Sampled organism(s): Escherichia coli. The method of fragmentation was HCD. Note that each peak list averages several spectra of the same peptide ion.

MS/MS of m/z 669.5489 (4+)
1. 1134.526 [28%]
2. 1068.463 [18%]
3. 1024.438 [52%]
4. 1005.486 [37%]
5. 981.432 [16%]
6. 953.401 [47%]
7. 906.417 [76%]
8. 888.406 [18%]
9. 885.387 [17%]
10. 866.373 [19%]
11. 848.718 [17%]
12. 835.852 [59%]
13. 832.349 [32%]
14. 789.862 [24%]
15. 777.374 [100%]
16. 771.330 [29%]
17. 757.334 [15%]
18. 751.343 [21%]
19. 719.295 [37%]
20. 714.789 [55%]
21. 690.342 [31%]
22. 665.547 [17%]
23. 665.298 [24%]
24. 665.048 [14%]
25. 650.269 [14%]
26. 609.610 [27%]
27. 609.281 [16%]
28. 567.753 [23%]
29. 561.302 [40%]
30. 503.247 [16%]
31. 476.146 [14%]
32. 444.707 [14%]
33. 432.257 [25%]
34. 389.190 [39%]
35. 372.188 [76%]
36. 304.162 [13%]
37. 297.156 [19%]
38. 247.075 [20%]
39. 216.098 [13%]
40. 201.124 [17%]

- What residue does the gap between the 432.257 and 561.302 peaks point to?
  Gap: 129.045 | Match: glutamate (E) | Residue mass: 129.043

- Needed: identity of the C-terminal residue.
  Arginine, symbol R.

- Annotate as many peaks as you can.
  {"247.075": "b2", "304.162": "y2", "389.190": "y6 2+", "432.257": "y3", "444.707": "y7-H2O 2+", "476.146": "b4", "503.247": "y8 2+", "561.302": "y4", "650.269": "b11 2+", "665.048": "precursor-H2O 4+", "665.298": "precursor-NH3 4+", "665.547": "precursor-NH3 4+ M+1", "690.342": "y5", "714.789": "b12 2+", "771.330": "b13 2+", "777.374": "y6", "789.862": "y13 2+", "832.349": "b7", "835.852": "b14 2+", "848.718": "y21 3+", "885.387": "b15 2+", "888.406": "y7-H2O", "906.417": "y7", "1005.486": "y8", "1134.526": "y9"}

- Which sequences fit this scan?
  MDNDKIDQHSDEIEVESEEKER
Certainty: 99%
Alternatives: none